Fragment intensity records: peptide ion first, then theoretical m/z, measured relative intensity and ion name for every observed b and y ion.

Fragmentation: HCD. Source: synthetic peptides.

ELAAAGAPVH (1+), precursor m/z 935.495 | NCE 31
```
156.077/470 "y1"
255.145/40 "y2"
314.171/60 "b3"
352.198/999 "y3"
385.208/40 "b4"
423.235/90 "y4"
456.245/20 "b5"
480.257/150 "y5"
513.267/110 "b6"
551.294/110 "y6"
584.304/100 "b7"
622.331/60 "y7"
681.357/30 "b8"
693.368/50 "y8"
780.425/20 "b9"
806.452/20 "y9"
```

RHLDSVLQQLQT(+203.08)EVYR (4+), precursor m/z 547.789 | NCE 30
```
175.119/70 "y1"
261.643/40 "b4²⁺"
305.159/70 "b5²⁺"
338.182/140 "y2"
354.693/220 "b6²⁺"
411.235/240 "b7²⁺"
437.251/160 "y3"
475.264/470 "b8²⁺"
522.278/60 "b4"
539.294/549 "b9²⁺"
566.293/220 "y4"
595.836/170 "b10²⁺"
609.310/230 "b5"
708.379/999 "b6"
821.463/699 "b7"
949.521/340 "b8"
1077.580/150 "b9"
```

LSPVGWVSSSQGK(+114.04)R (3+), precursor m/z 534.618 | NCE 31
```
175.119/110 "y1"
201.123/450 "b2"
301.672/30 "y4²⁺"
345.188/120 "y5²⁺"
388.704/70 "y6²⁺"
417.257/90 "y2"
432.220/100 "y7²⁺"
474.278/619 "y3"
481.754/80 "y8²⁺"
574.794/70 "y9²⁺"
602.337/340 "y4"
603.305/260 "y10²⁺"
640.345/90 "b6"
652.839/130 "y11²⁺"
689.369/390 "y5"
701.365/879 "y12²⁺"
739.414/30 "b7"
744.881/180 "y13²⁺"
776.401/390 "y6"
863.433/999 "y7"
962.501/410 "y8"
1148.581/60 "y9"
1205.602/260 "y10"
1304.671/20 "y11"
```

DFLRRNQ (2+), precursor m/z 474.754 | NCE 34
```
147.076/60 "y1"
261.119/20 "y2"
263.103/130 "b2"
343.706/20 "y5²⁺"
344.698/140 "b5²⁺"
376.187/10 "b3"
401.720/140 "b6²⁺"
417.241/999 "y6²⁺"
532.288/20 "b4"
688.389/10 "b5"
```

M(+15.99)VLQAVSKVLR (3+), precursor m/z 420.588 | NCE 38
```
175.119/529 "y1"
247.111/60 "b2"
258.187/40 "y4²⁺"
288.203/260 "y2"
301.703/110 "y5²⁺"
351.237/30 "y6²⁺"
360.195/70 "b3"
386.756/50 "y7²⁺"
387.271/569 "y3"
450.785/10 "y8²⁺"
488.254/20 "b4"
507.327/20 "y9²⁺"
515.366/250 "y4"
602.398/999 "y5"
701.467/300 "y6"
772.504/559 "y7"
900.562/90 "y8"
```

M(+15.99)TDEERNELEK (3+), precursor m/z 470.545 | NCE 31
```
147.113/440 "y1"
249.090/50 "b2"
276.155/160 "y2"
389.239/130 "y3"
394.717/90 "y6²⁺"
459.238/300 "y7²⁺"
518.282/40 "y4"
523.759/470 "y8²⁺"
581.273/999 "y9²⁺"
631.797/270 "y10²⁺"
```

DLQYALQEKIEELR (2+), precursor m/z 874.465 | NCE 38
```
175.119/546 "y1"
229.118/780 "b2"
288.203/406 "y2"
357.177/983 "b3"
417.246/359 "y3"
520.240/297 "b4"
522.788/16 "y8²⁺"
546.288/437 "y4"
579.330/109 "y9²⁺"
591.277/219 "b5"
614.848/109 "y10²⁺"
659.372/562 "y5"
696.380/109 "y11²⁺"
704.361/16 "b6"
760.409/62 "y12²⁺"
787.467/765 "y6"
916.510/718 "y7"
1044.568/874 "y8"
1157.652/968 "y9"
1228.690/999 "y10"
1391.753/671 "y11"
1519.812/62 "y12"
```

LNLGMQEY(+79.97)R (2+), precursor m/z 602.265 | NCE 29
```
175.119/40 "y1"
228.134/649 "b2"
338.129/10 "y4²⁺"
341.218/60 "b3"
398.240/30 "b4"
403.649/50 "y5²⁺"
418.149/100 "y2"
432.160/599 "y6²⁺"
488.702/210 "y7²⁺"
545.723/50 "y8²⁺"
547.191/160 "y3"
675.250/120 "y4"
806.290/240 "y5"
863.312/999 "y6"
976.396/500 "y7"
1090.439/90 "y8"
```

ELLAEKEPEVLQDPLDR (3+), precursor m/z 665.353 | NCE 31
```
175.119/160 "y1"
243.134/240 "b2"
250.645/90 "y4²⁺"
290.146/30 "y2"
308.158/20 "y5²⁺"
356.218/50 "b3"
372.188/40 "y6²⁺"
403.230/30 "y3"
427.255/20 "b4"
428.730/40 "y7²⁺"
500.283/999 "y4"
520.269/20 "b9²⁺"
556.298/20 "b5"
569.803/10 "b10²⁺"
591.312/50 "y10²⁺"
615.310/390 "y5"
655.833/10 "y11²⁺"
719.880/60 "y12²⁺"
743.368/490 "y6"
784.402/60 "y13²⁺"
796.414/40 "b14²⁺"
813.435/80 "b7"
819.920/110 "y14²⁺"
856.452/270 "y7"
876.462/160 "y15²⁺"
955.521/90 "y8"
1039.531/110 "b9"
1084.563/20 "y9"
1138.599/110 "b10"
1181.616/240 "y10"
1251.683/20 "b11"
1310.659/50 "y11"
```

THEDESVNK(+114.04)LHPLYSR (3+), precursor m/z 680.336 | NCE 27
```
175.119/60 "y1"
239.114/549 "b2"
262.151/30 "y2"
318.179/40 "y5²⁺"
368.156/140 "b3"
386.709/70 "y6²⁺"
425.214/30 "y3"
483.183/60 "b4"
564.320/30 "y8²⁺"
577.757/40 "b9²⁺"
612.226/40 "b5"
621.341/50 "y9²⁺"
634.299/70 "b10²⁺"
635.351/639 "y5"
702.829/220 "b11²⁺"
714.391/90 "y11²⁺"
772.410/260 "y6"
778.913/90 "y12²⁺"
836.426/360 "y13²⁺"
885.494/120 "y7"
900.947/999 "y14²⁺"
1267.591/40 "b10"
```

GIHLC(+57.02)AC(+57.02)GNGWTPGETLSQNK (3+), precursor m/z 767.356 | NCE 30
```
147.113/20 "y1"
171.113/10 "b2"
261.156/80 "y2"
308.172/150 "b3"
389.214/20 "y3"
421.256/80 "b4"
476.246/170 "y4"
487.251/549 "y9²⁺"
492.213/10 "b9²⁺"
520.724/100 "b10²⁺"
537.775/100 "y10²⁺"
581.286/90 "b5"
589.330/90 "y5"
652.324/90 "b6"
664.287/80 "b12²⁺"
690.378/110 "y6"
812.354/90 "b7"
819.421/70 "y7"
869.376/40 "b8"
876.442/210 "y8"
973.495/999 "y9"
983.419/110 "b9"
1040.440/260 "b10"
1074.543/230 "y10"
1226.519/80 "b11"
1327.567/70 "b12"
```

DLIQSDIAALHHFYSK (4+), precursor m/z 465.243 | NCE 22
```
147.113/20 "y1"
229.118/390 "b2"
234.145/20 "y2"
334.843/30 "y8³⁺"
342.202/100 "b3"
358.522/110 "y9³⁺"
396.217/80 "y10³⁺"
409.701/70 "y6²⁺"
434.559/10 "y11³⁺"
463.570/80 "y12³⁺"
466.243/280 "y7²⁺"
470.261/60 "b4"
501.761/410 "y8²⁺"
506.256/240 "y13³⁺"
537.280/999 "y9²⁺"
543.951/739 "y14³⁺"
544.277/769 "y4"
557.293/40 "b5"
593.822/240 "y10²⁺"
651.336/90 "y11²⁺"
672.320/170 "b6"
681.336/70 "y5"
694.852/609 "y12²⁺"
758.881/150 "y13²⁺"
785.404/40 "b7"
818.394/40 "y6"
931.478/10 "y7"
```

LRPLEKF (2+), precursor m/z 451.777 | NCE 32
```
166.086/320 "y1"
270.192/270 "b2"
294.181/160 "y2"
305.190/20 "b5²⁺"
367.245/10 "b3"
369.237/20 "b6²⁺"
423.224/30 "y3"
480.329/310 "b4"
536.308/10 "y4"
609.372/999 "b5"
633.361/70 "y5"
737.467/320 "b6"
789.462/10 "y6"
```